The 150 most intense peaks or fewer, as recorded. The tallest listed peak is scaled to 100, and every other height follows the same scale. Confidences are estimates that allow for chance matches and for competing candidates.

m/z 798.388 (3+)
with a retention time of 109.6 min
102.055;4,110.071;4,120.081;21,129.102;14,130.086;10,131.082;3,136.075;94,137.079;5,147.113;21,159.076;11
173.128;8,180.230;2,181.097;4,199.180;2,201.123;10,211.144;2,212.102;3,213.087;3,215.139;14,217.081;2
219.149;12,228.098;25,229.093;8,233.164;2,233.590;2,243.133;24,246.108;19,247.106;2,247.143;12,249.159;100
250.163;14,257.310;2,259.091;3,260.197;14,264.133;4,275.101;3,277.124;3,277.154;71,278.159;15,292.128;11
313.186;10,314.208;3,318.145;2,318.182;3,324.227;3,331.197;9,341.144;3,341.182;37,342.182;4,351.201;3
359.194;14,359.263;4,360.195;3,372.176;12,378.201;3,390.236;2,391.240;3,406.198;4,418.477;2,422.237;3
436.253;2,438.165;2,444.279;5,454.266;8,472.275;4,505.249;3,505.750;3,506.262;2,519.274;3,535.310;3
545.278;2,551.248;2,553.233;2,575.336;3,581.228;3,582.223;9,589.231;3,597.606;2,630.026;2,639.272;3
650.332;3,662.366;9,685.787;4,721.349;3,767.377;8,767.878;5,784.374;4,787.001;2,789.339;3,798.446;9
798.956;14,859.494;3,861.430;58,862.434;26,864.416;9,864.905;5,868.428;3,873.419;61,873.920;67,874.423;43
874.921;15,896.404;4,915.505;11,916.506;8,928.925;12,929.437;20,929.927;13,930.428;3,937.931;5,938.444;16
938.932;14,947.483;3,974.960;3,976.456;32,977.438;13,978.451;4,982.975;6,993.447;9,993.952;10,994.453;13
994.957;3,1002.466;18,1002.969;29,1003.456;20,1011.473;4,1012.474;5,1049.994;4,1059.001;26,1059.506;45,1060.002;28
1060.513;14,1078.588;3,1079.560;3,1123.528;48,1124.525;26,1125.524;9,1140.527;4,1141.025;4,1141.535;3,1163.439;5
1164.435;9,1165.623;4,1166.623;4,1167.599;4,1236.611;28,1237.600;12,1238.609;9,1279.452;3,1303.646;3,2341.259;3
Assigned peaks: y1 +K = 147.113, y2 +I = 260.197, y3 +V = 359.263, y5 +SE = 575.336, y6 +S = 662.366, y9 +GPV = 915.505, y10 +Y = 1078.588, y11 +S = 1165.623, y15 2+ = 767.377, y17 2+ +PD = 873.419, y18 2+ +E = 937.931, y19 2+ +E = 1002.466, y20 2+ +L = 1059.001, y21 2+ +Y = 1140.527, b2 +LY = 277.154, b3 +L = 390.236, b4 +E = 519.274, y1-H2O = 129.102, y1-NH3 = 130.086, y17-H2O 2+ = 864.416, y17-NH3 2+ = 864.905, y18-H2O 2+ = 928.925, y19-H2O 2+ = 993.447, y20-H2O 2+ = 1049.994, b8-H2O = 929.437, a2 = 249.159, int PD = 213.087, int LE-CO = 215.139, int SE = 217.081, int LE = 243.133, int EE = 259.091, int YGP = 318.145, int GPVS = 341.182, int LEE = 372.176, int YLE = 406.198, int PDSSGH = 581.228, imm. E = 102.055, imm. H = 110.071, imm. Y = 136.075, imm. Y isotope = 137.079, a2 isotope = 250.163, b2 isotope = 278.159, int GPVS isotope = 342.182, y15 2+ isotope = 767.878, y17 2+ isotope = 873.920, y17 2+ 2nd isotope = 874.423, y17 2+ 3rd isotope = 874.921, y9 isotope = 916.506, y19-H2O 2+ isotope = 993.952, y19-H2O 2+ 2nd isotope = 994.453, y19-H2O 2+ 3rd isotope = 994.957, y19 2+ isotope = 1002.969, y20 2+ isotope = 1059.506, y20 2+ 2nd isotope = 1060.002, y20 2+ 3rd isotope = 1060.513, y21 2+ isotope = 1141.025, y21 2+ 2nd isotope = 1141.535, y11 isotope = 1166.623
Candidates, best first:
1. LYLEEPDSSGHSYGPVSSEVIK (99%)
PTMs: none | Molecular formula: C106H161N25O38 | Bond coverage: 14 of 21 | Residues whose order the peaks leave open: P6-D7, S8-H11, G14-V16, S18-E19

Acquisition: Organism: Homo sapiens. Sample details: method: Q Exactive, LC-MS/MS. Peptide fragmentation: HCD.